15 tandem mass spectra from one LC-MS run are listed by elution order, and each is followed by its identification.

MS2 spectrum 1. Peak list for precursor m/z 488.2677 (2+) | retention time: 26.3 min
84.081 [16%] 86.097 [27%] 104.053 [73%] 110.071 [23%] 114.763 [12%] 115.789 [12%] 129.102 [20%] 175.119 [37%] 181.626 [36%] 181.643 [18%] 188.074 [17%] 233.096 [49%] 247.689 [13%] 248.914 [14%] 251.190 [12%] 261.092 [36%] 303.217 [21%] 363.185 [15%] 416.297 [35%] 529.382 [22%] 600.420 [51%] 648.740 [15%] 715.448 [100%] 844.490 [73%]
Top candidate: MEDALIKR [0.99]
Chemical formula: C41H74N12O13S; Theoretical neutral mass: 974.5219 Da; Precursor neutral mass: 974.521 Da
Ion assignments: 84.081 (immonium K-NH3) | 86.097 (immonium L/I) | 104.053 (immonium M) | 175.119 (y1) | 233.096 (a2) | 261.092 (b2) | 303.217 (y2) | 416.297 (y3) | 529.382 (y4) | 600.420 (y5) | 715.448 (y6) | 844.490 (y7)

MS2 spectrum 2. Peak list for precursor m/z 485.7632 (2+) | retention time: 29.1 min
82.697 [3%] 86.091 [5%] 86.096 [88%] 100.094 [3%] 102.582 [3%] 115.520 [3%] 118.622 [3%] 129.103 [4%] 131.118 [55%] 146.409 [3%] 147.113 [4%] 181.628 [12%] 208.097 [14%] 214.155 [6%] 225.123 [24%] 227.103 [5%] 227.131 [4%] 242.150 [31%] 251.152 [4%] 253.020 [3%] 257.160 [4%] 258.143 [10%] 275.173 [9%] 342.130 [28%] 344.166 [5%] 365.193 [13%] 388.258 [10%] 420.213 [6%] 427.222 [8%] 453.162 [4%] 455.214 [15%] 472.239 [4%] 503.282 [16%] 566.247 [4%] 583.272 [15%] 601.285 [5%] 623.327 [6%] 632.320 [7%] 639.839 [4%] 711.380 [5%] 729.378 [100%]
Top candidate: LQPEDLQK [0.99]
Chemical formula: C42H71N11O15; Theoretical neutral mass: 969.5131 Da; Precursor neutral mass: 969.512 Da
Ion assignments: 86.096 (immonium L/I) | 129.103 (y1-H2O) | 147.113 (y1) | 214.155 (a2) | 225.123 (b2-NH3) | 227.103 (internal PE) | 242.150 (b2) | 257.160 (y2-H2O) | 258.143 (y2-NH3) | 275.173 (y2) | 342.130 (internal PED) | 365.193 (y6²⁺) | 388.258 (y3) | 420.213 (y7-H2O²⁺) | 455.214 (internal PEDL) | 503.282 (y4) | 566.247 (b5-NH3) | 583.272 (b5) | 632.320 (y5) | 729.378 (y6)

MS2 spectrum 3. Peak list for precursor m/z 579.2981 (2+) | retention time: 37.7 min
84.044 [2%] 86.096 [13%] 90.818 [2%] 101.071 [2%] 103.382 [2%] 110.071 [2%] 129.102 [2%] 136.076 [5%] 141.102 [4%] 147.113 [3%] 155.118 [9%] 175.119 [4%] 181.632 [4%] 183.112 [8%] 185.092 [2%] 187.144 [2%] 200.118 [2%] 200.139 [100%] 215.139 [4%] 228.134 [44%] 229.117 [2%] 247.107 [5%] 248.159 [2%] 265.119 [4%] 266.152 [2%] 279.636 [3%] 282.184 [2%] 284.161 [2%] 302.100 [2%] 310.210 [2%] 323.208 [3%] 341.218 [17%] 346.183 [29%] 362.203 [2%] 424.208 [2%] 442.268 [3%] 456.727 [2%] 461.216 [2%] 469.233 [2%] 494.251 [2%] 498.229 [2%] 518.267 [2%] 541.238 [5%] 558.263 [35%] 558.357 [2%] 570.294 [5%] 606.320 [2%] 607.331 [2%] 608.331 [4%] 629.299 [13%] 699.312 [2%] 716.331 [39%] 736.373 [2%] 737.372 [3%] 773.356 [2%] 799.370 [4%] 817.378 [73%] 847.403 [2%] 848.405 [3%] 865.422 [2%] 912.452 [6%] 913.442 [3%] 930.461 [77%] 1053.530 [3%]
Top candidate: NILTSAPDGNR [0.99]
Chemical formula: C47H80N16O18; Theoretical neutral mass: 1156.5836 Da; Precursor neutral mass: 1156.582 Da
Ion assignments: 86.096 (immonium L/I) | 175.119 (y1) | 187.144 (internal LT-CO) | 200.139 (a2) | 215.139 (internal LT) | 228.134 (b2) | 279.636 (y5²⁺) | 323.208 (b3-H2O) | 341.218 (b3) | 346.183 (y3) | 442.268 (b4) | 456.727 (y9-H2O²⁺) | 541.238 (y5-NH3) | 558.263 (y5) | 570.294 (parent-H2O²⁺) | 629.299 (y6) | 699.312 (y7-NH3) | 716.331 (y7) | 799.370 (y8-H2O) | 817.378 (y8) | 912.452 (y9-H2O) | 913.442 (y9-NH3) | 930.461 (y9)

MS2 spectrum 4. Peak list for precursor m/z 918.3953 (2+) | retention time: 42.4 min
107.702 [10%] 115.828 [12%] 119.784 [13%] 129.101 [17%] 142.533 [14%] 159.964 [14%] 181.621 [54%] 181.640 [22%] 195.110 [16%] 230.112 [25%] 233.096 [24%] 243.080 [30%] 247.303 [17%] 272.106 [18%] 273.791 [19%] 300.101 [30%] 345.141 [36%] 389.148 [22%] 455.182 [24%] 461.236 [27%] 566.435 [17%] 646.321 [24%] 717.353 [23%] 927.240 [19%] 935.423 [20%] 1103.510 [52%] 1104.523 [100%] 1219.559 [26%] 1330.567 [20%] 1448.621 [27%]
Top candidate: EMGATQDPASMAANQEGK [0.90]
Chemical formula: C72H118N22O30S2; Theoretical neutral mass: 1834.7826 Da; Precursor neutral mass: 1834.776 Da
Ion assignments: 129.101 (y1-H2O) | 230.112 (internal GAT) | 233.096 (a2) | 243.080 (b2-H2O) | 300.101 (b3-H2O) | 345.141 (internal TQD) | 389.148 (b4) | 461.236 (y4) | 646.321 (y6) | 717.353 (y7) | 935.423 (y9) | 1103.510 (y11)

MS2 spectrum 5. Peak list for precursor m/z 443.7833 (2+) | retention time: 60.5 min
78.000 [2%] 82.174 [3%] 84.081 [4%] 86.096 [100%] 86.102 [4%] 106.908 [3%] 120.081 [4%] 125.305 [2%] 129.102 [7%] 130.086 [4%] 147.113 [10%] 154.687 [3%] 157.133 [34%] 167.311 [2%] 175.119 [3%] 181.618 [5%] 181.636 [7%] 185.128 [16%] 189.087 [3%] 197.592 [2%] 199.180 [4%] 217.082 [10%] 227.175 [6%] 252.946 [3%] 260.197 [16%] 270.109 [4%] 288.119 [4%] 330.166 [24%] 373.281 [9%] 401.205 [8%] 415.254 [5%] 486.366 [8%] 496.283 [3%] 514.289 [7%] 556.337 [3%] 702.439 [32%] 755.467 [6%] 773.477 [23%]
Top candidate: LASELLLK [0.99]
Chemical formula: C41H75N9O12; Theoretical neutral mass: 885.5535 Da; Protein: Long chain base biosynthesis protein 1 (LCB1, Q94IB8); Position in protein: 474-481; Precursor neutral mass: 885.552 Da
Ion assignments: 84.081 (immonium K-NH3) | 86.096 (immonium L/I) | 129.102 (y1-H2O) | 130.086 (y1-NH3) | 147.113 (y1) | 157.133 (a2) | 185.128 (b2) | 189.087 (internal SE-CO) | 199.180 (internal LL-CO) | 217.082 (internal SE) | 227.175 (internal LL) | 260.197 (y2) | 270.109 (internal ASE-H2O) | 288.119 (internal ASE) | 330.166 (internal SEL) | 373.281 (y3) | 401.205 (b4) | 486.366 (y4) | 514.289 (b5) | 702.439 (y6) | 755.467 (y7-H2O) | 773.477 (y7)

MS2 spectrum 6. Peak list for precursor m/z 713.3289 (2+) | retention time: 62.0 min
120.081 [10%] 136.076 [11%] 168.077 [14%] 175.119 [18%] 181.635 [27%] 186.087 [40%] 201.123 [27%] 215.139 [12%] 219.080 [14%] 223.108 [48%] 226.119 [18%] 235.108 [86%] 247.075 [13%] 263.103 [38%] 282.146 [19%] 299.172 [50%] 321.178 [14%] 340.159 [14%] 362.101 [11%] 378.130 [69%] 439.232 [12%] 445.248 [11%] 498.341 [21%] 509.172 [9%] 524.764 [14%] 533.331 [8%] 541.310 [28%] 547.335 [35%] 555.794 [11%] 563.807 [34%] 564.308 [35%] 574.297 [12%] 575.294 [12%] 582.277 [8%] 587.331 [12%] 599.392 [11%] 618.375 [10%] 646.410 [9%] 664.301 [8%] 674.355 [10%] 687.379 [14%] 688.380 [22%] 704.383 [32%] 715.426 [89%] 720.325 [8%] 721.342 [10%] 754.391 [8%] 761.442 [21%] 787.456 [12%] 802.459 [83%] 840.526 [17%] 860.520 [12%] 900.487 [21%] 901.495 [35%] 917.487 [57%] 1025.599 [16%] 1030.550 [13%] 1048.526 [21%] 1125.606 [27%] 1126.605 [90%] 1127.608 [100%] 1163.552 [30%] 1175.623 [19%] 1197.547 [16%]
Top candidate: DFDMDSPAPFRK [0.99]
Chemical formula: C63H92N16O20S; Theoretical neutral mass: 1424.6395 Da; Precursor neutral mass: 1424.643 Da
Ion assignments: 120.081 (immonium F) | 235.108 (a2) | 263.103 (b2) | 362.101 (internal DMD) | 378.130 (b3) | 509.172 (b4) | 524.764 (y9²⁺) | 547.335 (y4) | 582.277 (y10²⁺) | 618.375 (y5) | 715.426 (y6) | 802.459 (y7) | 917.487 (y8) | 1048.526 (y9) | 1163.552 (y10)

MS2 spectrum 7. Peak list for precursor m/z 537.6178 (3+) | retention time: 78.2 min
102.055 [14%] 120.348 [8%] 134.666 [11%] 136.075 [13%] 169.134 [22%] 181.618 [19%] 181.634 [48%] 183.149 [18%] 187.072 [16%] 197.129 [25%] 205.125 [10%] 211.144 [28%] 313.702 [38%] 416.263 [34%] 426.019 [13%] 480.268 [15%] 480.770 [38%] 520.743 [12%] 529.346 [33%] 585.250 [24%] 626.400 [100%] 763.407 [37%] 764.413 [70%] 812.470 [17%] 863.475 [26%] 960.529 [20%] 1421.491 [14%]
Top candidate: TPGVDDITGEPLIQR [0.90]
Chemical formula: C69H115N19O25; Theoretical neutral mass: 1609.8312 Da; Precursor neutral mass: 1609.832 Da
Ion assignments: 102.055 (immonium E) | 313.702 (y5²⁺) | 416.263 (y3) | 529.346 (y4) | 585.250 (b6) | 626.400 (y5) | 812.470 (y7)

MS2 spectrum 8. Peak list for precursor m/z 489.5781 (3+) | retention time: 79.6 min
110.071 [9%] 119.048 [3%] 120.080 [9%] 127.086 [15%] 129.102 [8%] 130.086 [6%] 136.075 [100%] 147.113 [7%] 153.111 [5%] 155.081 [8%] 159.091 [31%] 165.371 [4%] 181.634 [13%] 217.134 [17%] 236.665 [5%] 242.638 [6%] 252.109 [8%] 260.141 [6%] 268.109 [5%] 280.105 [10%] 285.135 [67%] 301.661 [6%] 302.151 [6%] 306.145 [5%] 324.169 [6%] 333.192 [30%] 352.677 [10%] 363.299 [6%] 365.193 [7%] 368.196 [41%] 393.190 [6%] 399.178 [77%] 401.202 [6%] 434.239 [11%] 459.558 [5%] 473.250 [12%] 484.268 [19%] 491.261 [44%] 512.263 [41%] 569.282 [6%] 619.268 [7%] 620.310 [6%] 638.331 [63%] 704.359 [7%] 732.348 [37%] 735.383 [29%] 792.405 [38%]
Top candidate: FHNIYGPFGTWK [0.99]
Chemical formula: C73H95N17O16; Theoretical neutral mass: 1465.7143 Da; Protein: GDP-mannose 3,5-epimerase (At5g28840, Q93VR3); Position in protein: 201-212; Precursor neutral mass: 1465.712 Da
Ion assignments: 110.071 (immonium H) | 120.080 (immonium F) | 127.086 (internal GP-CO) | 129.102 (y1-H2O) | 130.086 (y1-NH3) | 136.075 (immonium Y) | 147.113 (y1) | 155.081 (internal GP) | 159.091 (immonium W) | 252.109 (internal HN) | 285.135 (b2) | 302.151 (internal GPF) | 306.145 (internal FGT) | 333.192 (y2) | 365.193 (internal HNI) | 368.196 (y6²⁺) | 399.178 (b3) | 434.239 (y3) | 473.250 (y4-H2O) | 484.268 (a4) | 491.261 (y4) | 512.263 (b4) | 638.331 (y5) | 732.348 (b6) | 735.383 (y6) | 792.405 (y7)

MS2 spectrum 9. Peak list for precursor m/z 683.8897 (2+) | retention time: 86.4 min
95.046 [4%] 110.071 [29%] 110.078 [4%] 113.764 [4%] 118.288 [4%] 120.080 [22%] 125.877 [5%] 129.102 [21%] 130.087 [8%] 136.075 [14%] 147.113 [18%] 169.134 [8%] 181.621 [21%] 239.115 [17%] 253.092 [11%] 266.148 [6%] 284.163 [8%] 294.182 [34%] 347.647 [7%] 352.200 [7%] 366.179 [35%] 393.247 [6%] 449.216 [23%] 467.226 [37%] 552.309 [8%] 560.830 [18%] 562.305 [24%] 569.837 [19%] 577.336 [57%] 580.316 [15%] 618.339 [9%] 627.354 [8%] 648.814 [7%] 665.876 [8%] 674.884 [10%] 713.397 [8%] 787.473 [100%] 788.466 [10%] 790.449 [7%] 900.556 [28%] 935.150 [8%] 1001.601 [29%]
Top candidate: IDHTLPLPSVFK [0.99]
Chemical formula: C65H103N15O17; Theoretical neutral mass: 1365.7656 Da; Precursor neutral mass: 1365.765 Da
Ion assignments: 110.071 (immonium H) | 120.080 (immonium F) | 129.102 (y1-H2O) | 130.087 (y1-NH3) | 147.113 (y1) | 239.115 (internal HT) | 253.092 (internal DH) | 266.148 (internal PSV-H2O) | 284.163 (internal PSV) | 294.182 (y2) | 352.200 (internal HTL) | 366.179 (b3) | 393.247 (y3) | 449.216 (b4-H2O) | 467.226 (b4) | 560.830 (y10-H2O²⁺) | 562.305 (b5-H2O) | 569.837 (y10²⁺) | 577.336 (y5) | 580.316 (b5) | 618.339 (y11-H2O²⁺) | 627.354 (y11²⁺) | 674.884 (parent-H2O²⁺) | 787.473 (y7) | 790.449 (b7) | 900.556 (y8) | 1001.601 (y9)

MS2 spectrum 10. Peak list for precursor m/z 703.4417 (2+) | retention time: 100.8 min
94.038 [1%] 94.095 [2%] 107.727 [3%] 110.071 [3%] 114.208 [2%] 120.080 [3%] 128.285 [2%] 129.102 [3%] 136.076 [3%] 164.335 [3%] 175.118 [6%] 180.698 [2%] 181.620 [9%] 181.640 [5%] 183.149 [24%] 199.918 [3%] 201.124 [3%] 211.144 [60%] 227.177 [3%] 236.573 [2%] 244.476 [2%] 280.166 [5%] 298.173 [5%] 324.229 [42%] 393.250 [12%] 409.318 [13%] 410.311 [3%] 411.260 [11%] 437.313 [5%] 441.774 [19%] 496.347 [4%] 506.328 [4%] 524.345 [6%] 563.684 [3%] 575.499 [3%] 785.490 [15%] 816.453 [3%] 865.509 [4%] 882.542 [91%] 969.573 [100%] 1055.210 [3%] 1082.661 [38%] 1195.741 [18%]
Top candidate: LPLISPPTVTVLR [0.99]
Chemical formula: C66H116N16O17; Theoretical neutral mass: 1404.8704 Da; Precursor neutral mass: 1404.869 Da
Ion assignments: 175.118 (y1) | 183.149 (a2) | 201.124 (internal IS) | 211.144 (b2) | 227.177 (internal LI) | 324.229 (b3) | 393.250 (y7²⁺) | 409.318 (a4) | 411.260 (internal PLIS) | 437.313 (b4) | 441.774 (y8²⁺) | 496.347 (a5) | 524.345 (b5) | 785.490 (y7) | 865.509 (y8-NH3) | 882.542 (y8) | 969.573 (y9) | 1082.661 (y10) | 1195.741 (y11)

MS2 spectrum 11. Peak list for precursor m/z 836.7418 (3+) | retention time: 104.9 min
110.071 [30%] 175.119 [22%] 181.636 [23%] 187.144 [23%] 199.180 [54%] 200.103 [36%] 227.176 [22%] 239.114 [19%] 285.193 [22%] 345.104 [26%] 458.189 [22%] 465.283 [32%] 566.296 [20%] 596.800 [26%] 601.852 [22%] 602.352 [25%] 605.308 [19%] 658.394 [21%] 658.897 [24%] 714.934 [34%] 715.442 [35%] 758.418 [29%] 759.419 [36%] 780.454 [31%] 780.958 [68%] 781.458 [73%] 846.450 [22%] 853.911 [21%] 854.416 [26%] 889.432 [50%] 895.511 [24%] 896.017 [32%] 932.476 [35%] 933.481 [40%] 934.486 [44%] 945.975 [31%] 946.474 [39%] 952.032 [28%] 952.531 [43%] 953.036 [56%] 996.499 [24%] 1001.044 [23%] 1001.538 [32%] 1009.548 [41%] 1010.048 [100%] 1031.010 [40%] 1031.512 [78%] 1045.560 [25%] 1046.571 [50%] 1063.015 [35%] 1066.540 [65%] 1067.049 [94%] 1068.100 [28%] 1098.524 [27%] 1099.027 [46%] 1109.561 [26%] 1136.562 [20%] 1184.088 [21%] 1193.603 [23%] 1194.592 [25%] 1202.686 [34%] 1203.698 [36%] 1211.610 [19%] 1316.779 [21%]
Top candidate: AAGLASM(ox)IAAMRPDIDNIDEYVR [0.90]
Chemical formula: C106H174N30O36S2; Theoretical neutral mass: 2507.2148 Da; Precursor neutral mass: 2507.204 Da
Ion assignments: 175.119 (y1) | 200.103 (b3) | 566.296 (y4) | 853.911 (y14²⁺) | 854.416 (y14²⁺ isotope) | 889.432 (y15²⁺) | 945.975 (y16²⁺) | 946.474 (y16²⁺ isotope) | 1031.010 (y18-CH4SO²⁺) | 1031.512 (y18-CH4SO²⁺ isotope) | 1063.015 (y18²⁺) | 1098.524 (y19²⁺) | 1099.027 (y19²⁺ isotope) | 1136.562 (y9)

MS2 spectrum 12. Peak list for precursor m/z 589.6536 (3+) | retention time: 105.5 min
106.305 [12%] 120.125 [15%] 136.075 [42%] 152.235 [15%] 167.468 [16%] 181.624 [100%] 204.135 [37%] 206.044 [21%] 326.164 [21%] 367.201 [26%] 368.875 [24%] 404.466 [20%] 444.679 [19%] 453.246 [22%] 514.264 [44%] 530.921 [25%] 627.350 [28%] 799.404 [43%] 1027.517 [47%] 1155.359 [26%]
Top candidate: YGPRPLDLDILFYGK [0.90]
Chemical formula: C85H127N19O22; Theoretical neutral mass: 1765.9403 Da; Precursor neutral mass: 1765.939 Da
Ion assignments: 136.075 (immonium Y) | 204.135 (y2) | 367.201 (y3) | 514.264 (y4) | 627.350 (y5) | 799.404 (b7) | 1027.517 (b9)

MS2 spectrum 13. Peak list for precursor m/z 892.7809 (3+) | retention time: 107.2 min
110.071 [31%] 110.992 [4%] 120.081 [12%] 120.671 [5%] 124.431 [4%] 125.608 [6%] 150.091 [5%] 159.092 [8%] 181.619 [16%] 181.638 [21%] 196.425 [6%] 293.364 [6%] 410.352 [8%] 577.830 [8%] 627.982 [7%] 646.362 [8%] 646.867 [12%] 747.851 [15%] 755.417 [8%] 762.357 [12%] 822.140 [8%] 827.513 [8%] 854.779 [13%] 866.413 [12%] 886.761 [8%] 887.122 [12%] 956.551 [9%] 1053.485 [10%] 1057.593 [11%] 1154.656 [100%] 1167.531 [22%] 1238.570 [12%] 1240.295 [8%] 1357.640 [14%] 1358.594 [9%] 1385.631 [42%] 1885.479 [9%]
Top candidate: DRNAYVFWDAFHPTEAANVIIAR [0.90]
Chemical formula: C123H178N34O34; Theoretical neutral mass: 2675.3245 Da; Precursor neutral mass: 2675.321 Da
Ion assignments: 110.071 (immonium H) | 120.081 (immonium F) | 159.092 (immonium W) | 577.830 (y11²⁺) | 646.362 (y12²⁺) | 646.867 (y12²⁺ isotope) | 755.417 (y14²⁺) | 827.513 (y8) | 866.413 (b7) | 886.761 (parent-H2O³⁺) | 887.122 (parent-NH3³⁺) | 956.551 (y9) | 1053.485 (b18²⁺) | 1057.593 (y10) | 1154.656 (y11) | 1167.531 (b9) | 1238.570 (b10) | 1357.640 (a11) | 1385.631 (b11)

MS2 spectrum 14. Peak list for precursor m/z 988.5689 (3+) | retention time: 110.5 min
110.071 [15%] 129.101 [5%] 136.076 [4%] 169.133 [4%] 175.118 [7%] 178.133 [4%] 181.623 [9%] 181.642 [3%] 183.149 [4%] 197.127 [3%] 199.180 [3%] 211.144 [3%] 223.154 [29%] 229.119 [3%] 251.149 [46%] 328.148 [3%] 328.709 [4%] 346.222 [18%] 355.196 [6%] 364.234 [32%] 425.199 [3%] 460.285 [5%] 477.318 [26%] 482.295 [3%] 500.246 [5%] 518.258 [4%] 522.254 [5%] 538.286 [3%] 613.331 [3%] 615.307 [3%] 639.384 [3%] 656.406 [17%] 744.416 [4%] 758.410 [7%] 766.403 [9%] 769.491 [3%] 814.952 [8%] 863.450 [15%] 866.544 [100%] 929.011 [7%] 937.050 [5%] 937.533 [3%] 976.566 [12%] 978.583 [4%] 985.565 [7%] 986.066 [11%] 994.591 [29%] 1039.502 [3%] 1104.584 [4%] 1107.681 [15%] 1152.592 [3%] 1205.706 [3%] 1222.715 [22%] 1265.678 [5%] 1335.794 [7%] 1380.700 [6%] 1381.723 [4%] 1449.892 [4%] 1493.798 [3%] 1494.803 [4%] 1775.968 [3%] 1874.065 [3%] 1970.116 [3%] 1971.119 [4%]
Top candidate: HLILPEKYPPPTELLDLQPLPVTALR [0.99]
Chemical formula: C140H227N33O37; Theoretical neutral mass: 2962.6896 Da; Precursor neutral mass: 2962.685 Da
Ion assignments: 110.071 (immonium H) | 136.076 (immonium Y) | 169.133 (internal PV-CO) | 175.118 (y1) | 183.149 (internal LP-CO) | 197.127 (internal PV) | 211.144 (internal LP) | 223.154 (a2) | 229.119 (internal LD) | 251.149 (b2) | 328.148 (internal PTE) | 328.709 (y6²⁺) | 346.222 (b3-H2O) | 355.196 (internal PEK) | 364.234 (b3) | 425.199 (internal PPTE) | 460.285 (y4) | 477.318 (b4) | 482.295 (internal PVTAL) | 518.258 (internal PEKY) | 522.254 (internal PPPTE) | 538.286 (internal PPTEL) | 639.384 (y6-NH3) | 656.406 (y6) | 758.410 (b13²⁺) | 769.491 (y7) | 814.952 (b14²⁺) | 866.544 (y8) | 929.011 (b16²⁺) | 937.050 (y17²⁺) | 976.566 (b8-H2O) | 985.565 (b17²⁺) | 986.066 (b17²⁺ isotope) | 1107.681 (y10) | 1222.715 (y11) | 1335.794 (y12) | 1970.116 (b17) | 1971.119 (b17 isotope)

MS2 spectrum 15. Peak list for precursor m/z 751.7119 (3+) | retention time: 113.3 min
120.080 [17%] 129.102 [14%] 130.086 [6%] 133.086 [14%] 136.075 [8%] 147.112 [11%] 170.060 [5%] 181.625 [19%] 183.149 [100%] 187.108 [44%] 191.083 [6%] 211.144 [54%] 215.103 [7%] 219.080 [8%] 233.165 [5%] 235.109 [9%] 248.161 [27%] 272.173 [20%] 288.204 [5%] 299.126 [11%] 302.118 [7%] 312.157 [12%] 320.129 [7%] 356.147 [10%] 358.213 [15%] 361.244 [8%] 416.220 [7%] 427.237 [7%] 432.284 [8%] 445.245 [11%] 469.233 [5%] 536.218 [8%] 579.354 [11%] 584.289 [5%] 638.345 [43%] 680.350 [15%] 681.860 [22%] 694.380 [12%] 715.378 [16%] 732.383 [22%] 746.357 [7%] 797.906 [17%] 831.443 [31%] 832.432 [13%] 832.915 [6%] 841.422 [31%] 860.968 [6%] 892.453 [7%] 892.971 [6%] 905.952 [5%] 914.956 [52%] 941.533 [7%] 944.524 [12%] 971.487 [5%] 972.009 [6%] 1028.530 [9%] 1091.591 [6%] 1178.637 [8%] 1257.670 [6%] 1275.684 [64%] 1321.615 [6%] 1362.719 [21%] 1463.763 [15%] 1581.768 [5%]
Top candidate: DVPIFSMTSPSFLHDFAITK [0.99]
Chemical formula: C105H157N23O30S; Theoretical neutral mass: 2252.1187 Da; Precursor neutral mass: 2252.114 Da
Ion assignments: 120.080 (immonium F) | 129.102 (y1-H2O) | 130.086 (y1-NH3) | 147.112 (y1) | 183.149 (internal PI-CO) | 187.108 (a2) | 211.144 (internal PI) | 215.103 (b2) | 219.080 (internal SM) | 235.109 (internal FS) | 248.161 (y2) | 302.118 (internal SMT-H2O) | 312.157 (b3) | 320.129 (internal SMT) | 358.213 (internal PIF) | 361.244 (y3) | 416.220 (y7²⁺) | 432.284 (y4) | 445.245 (internal PIFS) | 579.354 (y5) | 638.345 (y11²⁺) | 680.350 (y18³⁺) | 681.860 (y12²⁺) | 694.380 (y6) | 732.383 (y13²⁺) | 797.906 (y14²⁺) | 831.443 (y7) | 832.915 (y15-NH3²⁺) | 841.422 (y15²⁺) | 905.952 (y16-H2O²⁺) | 914.956 (y16²⁺) | 944.524 (y8) | 971.487 (y17²⁺) | 1091.591 (y9) | 1178.637 (y10) | 1257.670 (y11-H2O) | 1275.684 (y11) | 1362.719 (y12) | 1463.763 (y13)

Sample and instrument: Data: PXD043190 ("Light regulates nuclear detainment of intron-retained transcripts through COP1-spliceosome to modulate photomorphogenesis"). The material is from Arabidopsis thaliana. The proteins underwent trypsin digestion. MS/MS on Orbitrap Fusion, fragmentation by HCD.